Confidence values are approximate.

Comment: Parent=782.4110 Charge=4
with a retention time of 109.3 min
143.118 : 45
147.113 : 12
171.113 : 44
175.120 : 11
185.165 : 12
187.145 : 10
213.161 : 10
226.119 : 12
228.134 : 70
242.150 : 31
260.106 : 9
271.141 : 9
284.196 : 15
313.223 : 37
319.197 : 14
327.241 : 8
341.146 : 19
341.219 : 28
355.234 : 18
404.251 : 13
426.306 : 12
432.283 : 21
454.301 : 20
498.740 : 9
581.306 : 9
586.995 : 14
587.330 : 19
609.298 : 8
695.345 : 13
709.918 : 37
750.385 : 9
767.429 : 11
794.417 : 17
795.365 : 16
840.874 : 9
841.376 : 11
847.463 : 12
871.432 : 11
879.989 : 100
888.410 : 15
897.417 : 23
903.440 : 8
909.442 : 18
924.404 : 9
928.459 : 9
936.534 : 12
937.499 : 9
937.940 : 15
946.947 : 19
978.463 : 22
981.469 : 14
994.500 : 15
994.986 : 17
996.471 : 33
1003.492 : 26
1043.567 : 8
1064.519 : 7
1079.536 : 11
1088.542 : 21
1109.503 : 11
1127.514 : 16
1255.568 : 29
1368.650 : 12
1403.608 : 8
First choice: TLTHQNVDSMQLPQDPIGRPIMHLSGIK [0.90]
Modifications: none
Elemental formula: C135H224N40O41S2
Theoretical neutral mass: 3125.6114 Da
Mass error: +1.1 ppm
Cleavages seen: 13 of 27
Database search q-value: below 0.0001
Species: Rattus norvegicus
Stretches of unproven order: T1-Q5, P13-Q14, I17-L24, S25-I27
Peak labels:
y16^2+: 879.989
y13^2+: 709.918
b9: 996.471
b11: 1255.568
b9-H2O: 978.463
int PQD: 341.146
y16^3+ 13C: 587.330
b8: 909.442
b7: 794.417
b10: 1127.514
y16^3+: 586.995
b6: 695.345
y4: 404.251
y17^2+: 936.534
b12: 1368.650
y1: 147.113
b10-H2O: 1109.503
y14^2+: 767.429
a2: 187.145
b5: 581.306
b9^2+: 498.740
b16^2+: 903.440

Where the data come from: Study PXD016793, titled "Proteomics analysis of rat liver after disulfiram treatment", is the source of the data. Sample from Rattus norvegicus. Sample details: strain: Sprague-Dawley; material: liver; treatment: disulfiram; dose: 100 mg/kg body weight; medium: standard diet; time: 12 weeks. Proteolysis was carried out with trypsin. How were the spectra acquired? On Q Exactive, using HCD.